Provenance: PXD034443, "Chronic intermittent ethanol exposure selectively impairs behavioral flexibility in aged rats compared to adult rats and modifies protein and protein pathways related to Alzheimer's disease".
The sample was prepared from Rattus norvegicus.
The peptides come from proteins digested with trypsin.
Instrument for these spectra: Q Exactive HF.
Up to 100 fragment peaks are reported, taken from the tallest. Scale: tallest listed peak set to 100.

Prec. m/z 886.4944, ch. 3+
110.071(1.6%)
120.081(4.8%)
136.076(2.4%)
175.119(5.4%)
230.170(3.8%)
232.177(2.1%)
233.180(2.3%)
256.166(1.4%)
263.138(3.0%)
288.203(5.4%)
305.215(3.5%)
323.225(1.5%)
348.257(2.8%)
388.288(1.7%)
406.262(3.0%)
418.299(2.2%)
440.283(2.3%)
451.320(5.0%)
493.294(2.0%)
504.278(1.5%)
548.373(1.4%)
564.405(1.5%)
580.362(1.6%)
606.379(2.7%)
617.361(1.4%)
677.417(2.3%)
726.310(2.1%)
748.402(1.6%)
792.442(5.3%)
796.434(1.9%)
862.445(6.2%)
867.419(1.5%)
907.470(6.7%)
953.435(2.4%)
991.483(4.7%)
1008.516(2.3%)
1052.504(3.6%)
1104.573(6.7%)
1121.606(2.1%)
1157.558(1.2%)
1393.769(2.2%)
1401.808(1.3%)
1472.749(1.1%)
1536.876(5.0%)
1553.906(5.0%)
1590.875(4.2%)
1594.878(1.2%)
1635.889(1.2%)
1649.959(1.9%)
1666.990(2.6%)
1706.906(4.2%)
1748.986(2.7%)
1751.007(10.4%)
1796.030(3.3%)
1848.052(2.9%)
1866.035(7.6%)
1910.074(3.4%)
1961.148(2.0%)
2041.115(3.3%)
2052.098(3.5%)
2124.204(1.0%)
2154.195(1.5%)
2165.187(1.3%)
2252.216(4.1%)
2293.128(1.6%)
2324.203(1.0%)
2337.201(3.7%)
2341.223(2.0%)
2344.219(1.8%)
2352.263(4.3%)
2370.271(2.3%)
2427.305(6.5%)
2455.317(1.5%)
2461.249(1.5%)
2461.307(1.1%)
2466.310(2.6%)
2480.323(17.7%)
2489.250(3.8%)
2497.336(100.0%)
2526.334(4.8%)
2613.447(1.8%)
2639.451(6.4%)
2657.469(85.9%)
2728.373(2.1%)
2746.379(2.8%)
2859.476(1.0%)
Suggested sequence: [+304.2071]-TSLADDTLK[+304.2071]LENMLSELR
Confidence: confident, 99%
Mods: a TMTpro tag on the N-terminus and a TMTpro tag on K9
Formula: C102[13C]14H199N25[15N]4O38S
Backbone bonds with an ion: 16 of 17
Order taken from the database: S15-E16
Explained peaks:
mz,ion
2657.47,parent
1751.01,y12
1866.04,y13
1104.57,y9
907.47,b6
862.45,y7
288.20,y2
175.12,y1
792.44,b5
1553.91,b9
1536.88,y10
991.48,y8
2352.26,b16-H2O
2252.22,y17
2052.10,y15
305.22,intact tag
1910.07,b12
1796.03,b11
2041.12,b13
406.26,b1
606.38,b3
2466.31,b17-NH3
1666.99,b10
677.42,b4
2370.27,b16
1008.52,b7
1121.61,b8
493.29,b2
1649.96,y11
748.40,y6
504.28,y4
2154.20,b14
617.36,y5
2165.19,y16